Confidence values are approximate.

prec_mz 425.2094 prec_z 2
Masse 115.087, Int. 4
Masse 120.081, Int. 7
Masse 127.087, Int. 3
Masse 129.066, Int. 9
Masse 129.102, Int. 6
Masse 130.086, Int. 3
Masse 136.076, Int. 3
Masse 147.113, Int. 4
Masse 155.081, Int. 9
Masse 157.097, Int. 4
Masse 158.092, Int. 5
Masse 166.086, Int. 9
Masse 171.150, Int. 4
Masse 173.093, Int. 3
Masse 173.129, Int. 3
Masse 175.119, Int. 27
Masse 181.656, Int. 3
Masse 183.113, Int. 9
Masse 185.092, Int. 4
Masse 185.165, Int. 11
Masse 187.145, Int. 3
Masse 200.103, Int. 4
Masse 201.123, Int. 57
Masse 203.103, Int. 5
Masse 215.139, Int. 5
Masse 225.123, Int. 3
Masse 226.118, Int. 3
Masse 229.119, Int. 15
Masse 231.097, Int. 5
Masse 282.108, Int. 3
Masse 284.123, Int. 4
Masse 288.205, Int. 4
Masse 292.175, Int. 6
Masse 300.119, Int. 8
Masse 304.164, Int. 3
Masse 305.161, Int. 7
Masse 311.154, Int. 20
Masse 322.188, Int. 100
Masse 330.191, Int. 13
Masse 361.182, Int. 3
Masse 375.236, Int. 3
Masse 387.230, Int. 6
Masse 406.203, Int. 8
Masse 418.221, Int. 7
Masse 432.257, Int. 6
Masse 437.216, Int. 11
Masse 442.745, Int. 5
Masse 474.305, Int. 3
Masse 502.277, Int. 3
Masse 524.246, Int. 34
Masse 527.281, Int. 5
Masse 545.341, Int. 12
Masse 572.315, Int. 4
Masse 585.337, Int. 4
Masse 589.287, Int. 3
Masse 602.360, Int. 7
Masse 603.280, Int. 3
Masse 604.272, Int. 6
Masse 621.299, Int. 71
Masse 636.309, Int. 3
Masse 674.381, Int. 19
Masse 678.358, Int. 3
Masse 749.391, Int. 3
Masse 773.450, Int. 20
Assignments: 322.188 (y2+); 621.299 (y5+); 201.123 (a2+); 524.246 (y4+); 175.119 (y1+); 311.154 (y5++); 229.119 (b2+); 437.216 (y3+); 300.119 (internal PSD); 305.161 (y2-NH3+); 120.081 (immonium F); 604.272 (y5-NH3+); 158.092 (y1-NH3+); 185.092 (internal PS); 157.097 (internal PS-CO); 282.108 (internal PSD-H2O)
First choice: VEPSDFR
How sure: firm, 99%
Theoretical neutral mass: 848.4028 Da
Mass error: +1.7 ppm
Protein: Hydrolase (Rv3626c, O06381)
Position in protein: 151-157
Protein's organism: Mycobacterium tuberculosis
Order not shown by the fragments: V1-E2
Probably mixed in: AGAATEVELKER [z=3] - 129.066 (b2+); 200.103 (b3+); 304.164 (y2+); 432.257 (y3+); 545.341 (y4+); 674.381 (y5+); 773.450 (y6+)

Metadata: organism=Mycobacterium tuberculosis H37Rv. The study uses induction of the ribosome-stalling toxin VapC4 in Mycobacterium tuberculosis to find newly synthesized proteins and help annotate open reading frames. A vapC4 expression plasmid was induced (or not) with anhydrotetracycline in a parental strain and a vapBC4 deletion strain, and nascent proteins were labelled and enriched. enzyme=trypsin. Run on Orbitrap Eclipse.